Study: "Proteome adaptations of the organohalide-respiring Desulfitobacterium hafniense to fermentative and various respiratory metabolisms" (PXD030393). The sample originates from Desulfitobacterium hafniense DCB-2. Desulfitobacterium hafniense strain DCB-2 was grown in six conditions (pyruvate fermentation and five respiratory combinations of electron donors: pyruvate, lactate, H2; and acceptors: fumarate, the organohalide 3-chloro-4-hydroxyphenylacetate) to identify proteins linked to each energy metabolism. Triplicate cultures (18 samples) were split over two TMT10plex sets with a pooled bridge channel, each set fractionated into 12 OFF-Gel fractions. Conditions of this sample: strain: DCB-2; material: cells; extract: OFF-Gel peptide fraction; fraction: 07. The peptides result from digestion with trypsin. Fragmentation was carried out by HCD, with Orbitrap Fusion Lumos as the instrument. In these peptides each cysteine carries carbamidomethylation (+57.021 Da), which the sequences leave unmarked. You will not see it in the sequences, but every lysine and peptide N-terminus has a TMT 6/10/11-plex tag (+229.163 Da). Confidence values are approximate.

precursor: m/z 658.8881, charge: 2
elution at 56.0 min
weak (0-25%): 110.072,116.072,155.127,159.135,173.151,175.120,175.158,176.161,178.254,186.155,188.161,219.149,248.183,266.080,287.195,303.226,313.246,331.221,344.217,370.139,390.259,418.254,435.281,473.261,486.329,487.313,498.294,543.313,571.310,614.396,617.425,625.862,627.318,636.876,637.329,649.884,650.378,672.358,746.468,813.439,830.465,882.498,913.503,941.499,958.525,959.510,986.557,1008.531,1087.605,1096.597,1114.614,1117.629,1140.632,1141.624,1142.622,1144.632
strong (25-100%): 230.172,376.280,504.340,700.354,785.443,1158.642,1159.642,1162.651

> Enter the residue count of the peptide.
The peptide has 7 residues.

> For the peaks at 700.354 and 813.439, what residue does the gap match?
Gap: 113.085 | Match: leucine or isoleucine (L/I) | Residue mass: 113.084

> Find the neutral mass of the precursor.
From (m/z − 1.00728) × 2 we get 1315.762 Da.

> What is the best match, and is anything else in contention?
TSH[+15.9949]EIQK
ID confidence: probable, 90%

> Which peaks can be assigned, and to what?
Imm-H 110.07, whole tag 230.17, a1 303.23, b1 331.22, int(SH[+15.9949]E) 370.14, y1 376.28, a2 390.26, b2 418.25, y2-H2O 486.33, y2-NH3 487.31, y2 504.34, a3 543.31, b3 571.31, y3 617.43, p-H2O++ 649.88, p-NH3++ 650.38, a4 672.36, b4 700.35, y4 746.47, a5 785.44, b5 813.44, y5-NH3 882.50, a6 913.50, b6 941.50, y6 986.56

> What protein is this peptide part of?
Pyruvate:ferredoxin oxidoreductase (Dhaf_0054, B8FY18), residues 175 to 181.

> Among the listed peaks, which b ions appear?
b1, b2, b3, b4, b5 and b6.

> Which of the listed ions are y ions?
y1, y2, y3, y4 and y6.

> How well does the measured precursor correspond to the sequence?
The theoretical value, m/z 658.8824, yields a relative error of +8.7 ppm.